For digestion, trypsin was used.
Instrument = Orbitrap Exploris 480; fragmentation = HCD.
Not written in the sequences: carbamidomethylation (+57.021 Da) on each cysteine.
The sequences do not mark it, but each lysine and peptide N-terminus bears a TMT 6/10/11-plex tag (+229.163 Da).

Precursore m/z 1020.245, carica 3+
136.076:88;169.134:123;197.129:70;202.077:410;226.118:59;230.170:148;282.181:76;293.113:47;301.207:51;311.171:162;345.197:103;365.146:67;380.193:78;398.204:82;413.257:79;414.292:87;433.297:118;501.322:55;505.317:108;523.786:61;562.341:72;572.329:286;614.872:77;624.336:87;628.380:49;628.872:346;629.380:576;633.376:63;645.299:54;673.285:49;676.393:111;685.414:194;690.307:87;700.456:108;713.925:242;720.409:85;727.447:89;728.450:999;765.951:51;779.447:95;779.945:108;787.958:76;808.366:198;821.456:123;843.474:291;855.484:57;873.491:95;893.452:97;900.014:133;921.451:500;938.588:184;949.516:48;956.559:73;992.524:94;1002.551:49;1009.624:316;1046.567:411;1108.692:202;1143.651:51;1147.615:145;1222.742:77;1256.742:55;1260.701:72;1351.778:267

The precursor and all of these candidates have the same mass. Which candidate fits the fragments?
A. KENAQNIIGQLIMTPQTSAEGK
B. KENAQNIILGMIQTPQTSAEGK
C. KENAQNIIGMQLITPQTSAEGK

Final answer: C, KENAQNIIGMQLITPQTSAEGK.

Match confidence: very strong, 99%
Annotated peaks: 433.297: y2 | 562.341: y3 | 633.376: y4 | 720.409: y5 | 821.456: y6 | 949.516: y7 | 1046.567: y8 | 523.786: y8(2+) | 1147.615: y9 | 1260.701: y10 | 1143.651: b6 | 572.329: b6(2+) | 1256.742: b7 | 628.872: b7(2+) | 685.414: b8(2+) | 713.925: b9(2+) | 779.447: b10(2+) | 843.474: b11(2+) | 900.014: b12(2+) | 956.559: b13(2+) | 230.170: cleaved tag | 779.945: b10(2+)+i